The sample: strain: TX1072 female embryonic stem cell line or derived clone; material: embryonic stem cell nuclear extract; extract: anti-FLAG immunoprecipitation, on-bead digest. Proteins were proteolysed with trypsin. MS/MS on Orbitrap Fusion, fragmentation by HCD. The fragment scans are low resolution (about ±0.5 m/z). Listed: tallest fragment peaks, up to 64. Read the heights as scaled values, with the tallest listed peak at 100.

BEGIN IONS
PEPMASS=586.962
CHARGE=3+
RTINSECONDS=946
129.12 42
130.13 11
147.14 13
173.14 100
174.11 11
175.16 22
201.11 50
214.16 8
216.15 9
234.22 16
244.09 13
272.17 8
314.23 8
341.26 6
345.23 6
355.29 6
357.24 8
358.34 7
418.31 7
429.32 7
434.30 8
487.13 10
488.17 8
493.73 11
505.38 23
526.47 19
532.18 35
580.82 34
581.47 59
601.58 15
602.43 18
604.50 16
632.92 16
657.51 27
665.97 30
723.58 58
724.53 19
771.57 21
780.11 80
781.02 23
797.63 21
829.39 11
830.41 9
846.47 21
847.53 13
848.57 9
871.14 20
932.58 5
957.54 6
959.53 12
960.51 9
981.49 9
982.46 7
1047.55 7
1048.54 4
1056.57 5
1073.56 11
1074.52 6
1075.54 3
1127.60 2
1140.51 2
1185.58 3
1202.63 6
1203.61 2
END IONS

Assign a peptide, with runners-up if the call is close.
SLLDQENLNNNNSKR - confident

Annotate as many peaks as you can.
175.16	y1
846.47	y7
959.53	y8
1073.56	y9
1202.63	y10
665.97	y11^2
723.58	y12^2
780.11	y13^2
201.11	b2
314.23	b3
429.32	b4
829.39	y7-17
1056.57	y9-17
1185.58	y10-17
505.38	b9-18^2
173.14	a2
847.53	y7 iso1
960.51	y8 iso1
1074.52	y9 iso1
1203.61	y10 iso1

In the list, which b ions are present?
b2, b3 and b4.

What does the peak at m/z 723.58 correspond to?
mz=723.58; ion=y12^2; description=the last 12 residues (DQENLNNNNSKR), charge 2+